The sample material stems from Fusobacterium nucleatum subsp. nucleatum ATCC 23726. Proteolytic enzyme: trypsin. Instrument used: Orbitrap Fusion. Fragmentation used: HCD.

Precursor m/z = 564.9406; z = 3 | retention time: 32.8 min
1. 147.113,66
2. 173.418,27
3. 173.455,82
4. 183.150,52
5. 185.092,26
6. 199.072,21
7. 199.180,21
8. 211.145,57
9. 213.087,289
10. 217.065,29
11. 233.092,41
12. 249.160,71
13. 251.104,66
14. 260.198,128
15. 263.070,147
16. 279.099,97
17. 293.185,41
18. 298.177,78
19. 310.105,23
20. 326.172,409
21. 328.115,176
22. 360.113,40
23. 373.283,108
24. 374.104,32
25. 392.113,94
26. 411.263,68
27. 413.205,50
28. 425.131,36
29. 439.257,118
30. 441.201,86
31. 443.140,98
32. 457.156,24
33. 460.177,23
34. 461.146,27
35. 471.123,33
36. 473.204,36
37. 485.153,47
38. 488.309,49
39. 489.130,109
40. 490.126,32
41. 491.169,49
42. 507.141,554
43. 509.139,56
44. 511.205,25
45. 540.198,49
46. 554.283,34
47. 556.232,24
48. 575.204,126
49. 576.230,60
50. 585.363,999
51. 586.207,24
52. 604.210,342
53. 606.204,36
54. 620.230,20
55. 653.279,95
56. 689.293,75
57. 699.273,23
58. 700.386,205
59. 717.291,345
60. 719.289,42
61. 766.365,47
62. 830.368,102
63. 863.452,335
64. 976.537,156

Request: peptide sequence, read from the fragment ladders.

Given a precursor m/z of 564.9406 and a charge of 3+, the neutral mass equals 1691.800 Da.

y series, read from the C-terminus, beginning at water plus a proton (19.018):
y1 147.113: +128.095 = K
y2 260.198: +113.085 = L/I
y3 373.283: +113.085 = L/I
y4 488.309: +115.026 = D
y5 585.363: +97.054 = P
y6 700.386: +115.023 = D
y7 863.452: +163.066 = Y
y8 976.537: +113.085 = L/I
What remains between the final y ion and the whole peptide (MH+)? 716.27 = a gap of unknown composition

b series, N-terminal end first, starting from the mass of a proton (1.007):
b2 263.070: +262.063 = perhaps D + M(+15.99), or M + M (order unknown)
b3 392.113: +129.043 = E
b4 507.141: +115.028 = D
b ion 830.368: +323.227 = a gap of unknown composition

The complement of y 976.537 lies 210.14 from b 507.141: perhaps L/I + P (order unknown)

Result: <gap 262.063>ED<gap 210.14>LYDPDLLK, incomplete where a mass is shown. L = Leu or Ile.

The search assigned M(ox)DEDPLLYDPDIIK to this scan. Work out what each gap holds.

262.063 = M(ox)D (calculated 262.062)
210.14 = PL (calculated 210.137)
Calculated mass 1691.796 Da; observed 1691.800 Da.

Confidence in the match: very high, 99%
Peak labels: 585.363 y5, 507.141 b4, 326.172 int. DPL, 863.452 y7, 213.087 int. DP, 700.386 y6, 328.115 b3-CH4SO, 976.537 y8, 263.070 b2, 260.198 y2, 439.257 int. DPLL, 489.130 b4-H2O, 373.283 y3, 830.368 b7, 443.140 b4-CH4SO, 279.099 int. YD, 653.279 b6-CH4SO, 392.113 b3, 441.201 int. DPDI, 147.113 y1, 251.104 int. YD-CO, 211.145 int. PL, 183.150 int. PL-CO, 540.198 b5-CH4SO, 488.309 y4, 766.365 b7-CH4SO, 293.185 y5(2+), 374.104 b3-H2O, 185.092 int. DP-CO, 457.156 int. DEDP, 699.273 b6-H2O, 199.072 b2-CH4SO